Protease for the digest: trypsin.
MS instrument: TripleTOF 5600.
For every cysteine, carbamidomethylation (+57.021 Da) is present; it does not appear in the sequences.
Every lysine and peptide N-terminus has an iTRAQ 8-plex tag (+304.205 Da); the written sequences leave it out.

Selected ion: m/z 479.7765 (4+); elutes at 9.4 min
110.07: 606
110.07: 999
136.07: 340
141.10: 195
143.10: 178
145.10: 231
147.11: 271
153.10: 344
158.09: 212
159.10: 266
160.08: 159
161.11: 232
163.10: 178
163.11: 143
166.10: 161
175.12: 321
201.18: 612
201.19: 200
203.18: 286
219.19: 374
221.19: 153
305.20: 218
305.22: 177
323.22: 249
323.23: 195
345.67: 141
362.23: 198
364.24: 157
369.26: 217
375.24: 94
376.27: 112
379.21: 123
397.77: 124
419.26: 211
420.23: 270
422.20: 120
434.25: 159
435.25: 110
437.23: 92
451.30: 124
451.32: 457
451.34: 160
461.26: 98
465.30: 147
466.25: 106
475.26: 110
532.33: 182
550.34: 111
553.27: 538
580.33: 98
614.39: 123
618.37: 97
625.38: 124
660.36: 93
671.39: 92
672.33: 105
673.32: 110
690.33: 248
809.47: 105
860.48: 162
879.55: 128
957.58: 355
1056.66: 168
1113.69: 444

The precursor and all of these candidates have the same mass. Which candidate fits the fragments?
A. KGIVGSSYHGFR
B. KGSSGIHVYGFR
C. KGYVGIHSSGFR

The answer is KGYVGIHSSGFR, option C. The number of matched b and y ions is 4 for A, 4 for B and 10 for C.

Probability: 99%
Fragment ions:
175.12 → y1
379.21 → y3
553.27 → y5
690.33 → y6
345.67 → y6^2
369.26 → b1^2
397.77 → b2^2
957.58 → b3
1056.66 → b4
1113.69 → b5
158.09 → y1-NH3
672.33 → y6-H2O
422.20 → y8-NH3^2
110.07 → imm H
136.07 → imm Y